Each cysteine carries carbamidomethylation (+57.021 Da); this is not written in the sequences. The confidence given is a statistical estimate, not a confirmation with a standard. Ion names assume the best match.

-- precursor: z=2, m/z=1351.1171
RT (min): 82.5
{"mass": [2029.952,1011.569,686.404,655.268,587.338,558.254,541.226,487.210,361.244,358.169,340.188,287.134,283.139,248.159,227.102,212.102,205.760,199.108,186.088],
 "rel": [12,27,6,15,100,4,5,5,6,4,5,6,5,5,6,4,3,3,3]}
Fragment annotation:
* 248.16 = y2 +TK
* 361.24 = y3 +I
* 587.34 = y5 +PE
* 686.40 = y6 +V
* 1011.57 = y9 +PDL
* 2029.95 = y18
* 287.13 = b3 +TAN
* 358.17 = b4 +A
* 487.21 = b5 +E
* 558.25 = b6 +A
* 541.23 = b6-NH3
* 655.27 = b7-NH3
* 186.09 = int. AN
* 199.11 = int. PE-CO
* 212.10 = int. NP
* 227.10 = int. PE
* 283.14 = int. ANP
* 340.19 = int. PEI
Suggested sequence: TANAEANPNAMETDEMPDLVPEITK
Match confidence: strong
Competing matches: n/a
Modified residues: none
Chemical formula: C112H181N29O44S2
Calculated monoisotopic mass: 2700.2259 Da
Precursor error: -2.3 ppm
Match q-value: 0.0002
Precursor neutral mass: 2700.220 Da
Order not shown by the fragments: T1-N3, P8-M16, P17-L19, P21-E22, T24-K25

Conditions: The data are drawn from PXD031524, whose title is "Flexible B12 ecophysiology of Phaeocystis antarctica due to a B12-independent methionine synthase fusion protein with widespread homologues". The sample analysed here came from Phaeocystis antarctica. The study examines how the Antarctic haptophyte Phaeocystis antarctica responds to a matrix of iron and vitamin B12 conditions, testing whether it requires B12. Cultures were analysed by label-free shotgun proteomics with proteogenomics, which detected a B12-independent methionine synthase fusion protein (MetE-fusion). Protease for the digest: trypsin. MS instrument: Q Exactive.